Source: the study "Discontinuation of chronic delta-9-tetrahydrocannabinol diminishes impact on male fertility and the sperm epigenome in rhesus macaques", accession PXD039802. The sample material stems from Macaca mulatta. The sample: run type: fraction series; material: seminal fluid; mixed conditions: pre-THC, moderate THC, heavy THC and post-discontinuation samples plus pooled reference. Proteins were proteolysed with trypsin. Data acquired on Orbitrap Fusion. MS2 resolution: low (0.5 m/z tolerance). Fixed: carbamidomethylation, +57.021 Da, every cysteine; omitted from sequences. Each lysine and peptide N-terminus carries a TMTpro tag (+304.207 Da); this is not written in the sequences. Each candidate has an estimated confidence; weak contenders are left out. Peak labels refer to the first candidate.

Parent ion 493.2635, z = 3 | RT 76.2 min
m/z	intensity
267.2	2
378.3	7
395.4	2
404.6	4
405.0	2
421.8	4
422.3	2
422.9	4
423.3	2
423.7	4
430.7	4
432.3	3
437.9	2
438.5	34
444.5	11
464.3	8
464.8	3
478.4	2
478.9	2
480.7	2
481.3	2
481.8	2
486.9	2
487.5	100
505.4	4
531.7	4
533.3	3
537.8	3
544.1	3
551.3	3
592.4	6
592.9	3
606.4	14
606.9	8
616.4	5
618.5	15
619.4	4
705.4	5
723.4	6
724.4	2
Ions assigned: y2 (267.2), b9^3+ (438.5), b2 (505.4), y4 (551.3), b8^2+ (606.4), b3 (618.5), b3 isotope (619.4), y6 (723.4), y6 isotope (724.4)
Hits: {"SLLHGDFHTF": "very high, 99%"}
Modifications: only the fixed ones | Formula: C63[13C]7H101N15[15N]2O18 | Monoisotopic mass: 1476.7686 Da | Error: +0.0 ppm | Explained intensity: 28% | Bond coverage: 6 of 9 | Cleavage: one end was not made by the enzyme | Residues the ladder does not order: S1-L2, G5-D6, F7-H8